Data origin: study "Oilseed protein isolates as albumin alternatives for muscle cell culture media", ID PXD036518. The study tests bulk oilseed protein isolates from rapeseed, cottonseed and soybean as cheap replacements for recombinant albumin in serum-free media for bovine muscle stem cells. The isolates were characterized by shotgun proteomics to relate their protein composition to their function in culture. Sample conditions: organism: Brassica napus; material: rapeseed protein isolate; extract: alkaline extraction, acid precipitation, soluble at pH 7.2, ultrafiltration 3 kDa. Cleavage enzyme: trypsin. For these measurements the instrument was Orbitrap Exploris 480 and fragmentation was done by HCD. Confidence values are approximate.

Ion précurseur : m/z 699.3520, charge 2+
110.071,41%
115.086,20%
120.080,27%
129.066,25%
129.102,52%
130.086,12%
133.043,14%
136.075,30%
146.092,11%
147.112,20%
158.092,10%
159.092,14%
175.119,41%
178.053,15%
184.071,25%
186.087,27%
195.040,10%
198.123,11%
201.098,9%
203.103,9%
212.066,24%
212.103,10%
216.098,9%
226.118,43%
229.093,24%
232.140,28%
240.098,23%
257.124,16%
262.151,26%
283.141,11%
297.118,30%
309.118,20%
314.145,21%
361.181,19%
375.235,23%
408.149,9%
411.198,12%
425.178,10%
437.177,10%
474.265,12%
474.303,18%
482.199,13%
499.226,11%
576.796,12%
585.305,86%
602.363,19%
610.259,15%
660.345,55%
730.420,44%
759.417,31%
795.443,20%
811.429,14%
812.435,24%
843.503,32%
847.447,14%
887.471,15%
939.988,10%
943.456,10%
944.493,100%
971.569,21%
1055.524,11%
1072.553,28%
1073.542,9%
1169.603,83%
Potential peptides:
1. NNPQGQVWIEGR	0.99
Modified residues: none
Chemical formula: C60H92N20O19
Calculated monoisotopic mass: 1396.6848 Da
Error: +3.4 ppm
Explained intensity: 51%
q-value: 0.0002
Precursor neutral mass: 1396.689 Da
Termini: one end was not made by the enzyme
Residues the ladder does not order: none
Peak labels:
y8: 944.493
y10(2+): 585.305
y10: 1169.603
y5: 660.345
int. PQ: 226.118
y1: 175.119
y6: 759.417
y9: 1072.553
y2: 232.140
int. QG: 186.087
b2: 229.093
b2-NH3: 212.066
int. QGQ: 314.145
b3-NH3: 309.118
y3: 361.181
y7: 887.471
immonium W: 159.092
y4: 474.265
y10-NH3(2+): 576.796
int. PQGQ: 411.198
y9-NH3: 1055.524
int. PQG: 283.141
int. PQ-CO: 198.123
int. NP: 212.103
y1-NH3: 158.092
b4-NH3: 437.177
a2: 201.098